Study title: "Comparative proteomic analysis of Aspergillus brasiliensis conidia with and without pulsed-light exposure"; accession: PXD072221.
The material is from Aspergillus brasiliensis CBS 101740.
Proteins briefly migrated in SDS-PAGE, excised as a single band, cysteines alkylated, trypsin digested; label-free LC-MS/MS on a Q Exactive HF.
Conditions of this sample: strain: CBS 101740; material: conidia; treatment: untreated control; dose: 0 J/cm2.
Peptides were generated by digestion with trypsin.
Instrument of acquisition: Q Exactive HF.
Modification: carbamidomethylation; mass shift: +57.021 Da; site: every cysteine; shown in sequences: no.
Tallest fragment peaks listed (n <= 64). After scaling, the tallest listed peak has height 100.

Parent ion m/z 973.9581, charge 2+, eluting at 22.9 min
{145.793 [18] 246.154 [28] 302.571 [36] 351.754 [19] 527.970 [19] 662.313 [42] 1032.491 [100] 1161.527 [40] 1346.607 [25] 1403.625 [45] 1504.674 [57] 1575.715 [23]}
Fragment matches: 246.154 is y2 +AR, 662.313 is y6, 1032.491 is y10, 1161.527 is y11 +E, 1346.607 is y13 +GQ, 1403.625 is y14 +G, 1504.674 is y15 +T, 1575.715 is y16 +A
Putative peptide: ATQAATGGQEPSSVSDVDAR
Probability correct: 90%
Also possible: none
Precursor error: +2.0 ppm
Matched intensity: 79%
From protein: Uncharacterized protein (ASPBRDRAFT_119451, A0A1L9USW0)
Location: 221-240
Precursor neutral mass: 1945.902 Da
Cleavage: one end was not made by the enzyme
Residues whose order the peaks leave open: A1-A4, G8-Q9, P11-V14, S15-D18, A19-R20